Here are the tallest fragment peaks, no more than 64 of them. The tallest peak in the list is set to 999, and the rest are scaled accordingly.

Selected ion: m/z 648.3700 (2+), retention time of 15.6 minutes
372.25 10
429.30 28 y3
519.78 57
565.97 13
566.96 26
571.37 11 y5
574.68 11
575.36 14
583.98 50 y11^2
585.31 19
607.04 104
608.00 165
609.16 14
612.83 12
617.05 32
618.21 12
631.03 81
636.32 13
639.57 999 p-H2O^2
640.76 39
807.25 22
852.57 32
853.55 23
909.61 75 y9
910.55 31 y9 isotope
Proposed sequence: EEKPAVAAAPK[Carbamidomethyl]K
Assignment confidence: doubtful
Close rivals: EEK[Carbamidomethyl]PAVAAAPKK (doubtful); EE[Carbamidomethyl]KPAVAAAPKK (doubtful)

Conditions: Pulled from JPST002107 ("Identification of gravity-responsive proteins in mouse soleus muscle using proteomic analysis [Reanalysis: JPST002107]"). Sampled organism(s): Mus musculus. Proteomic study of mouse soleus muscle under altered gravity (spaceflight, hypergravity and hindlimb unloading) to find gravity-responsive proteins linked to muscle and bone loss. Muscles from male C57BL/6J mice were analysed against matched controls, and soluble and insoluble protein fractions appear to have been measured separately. Soleus muscle proteins, apparently split into soluble and insoluble fractions, tryptic digestion, LC-MS/MS data-dependent acquisition on LTQ Orbitrap Elite; Mascot search against UniProt, 1% FDR; label-free quantification in Progenesis. Sample conditions: strain: C57BL/6J; material: soleus muscle; treatment: hypergravity. The sample was digested using trypsin. The mass spectrometer was LTQ Orbitrap Elite. Fragment masses are of low resolution, good to about 0.5 m/z.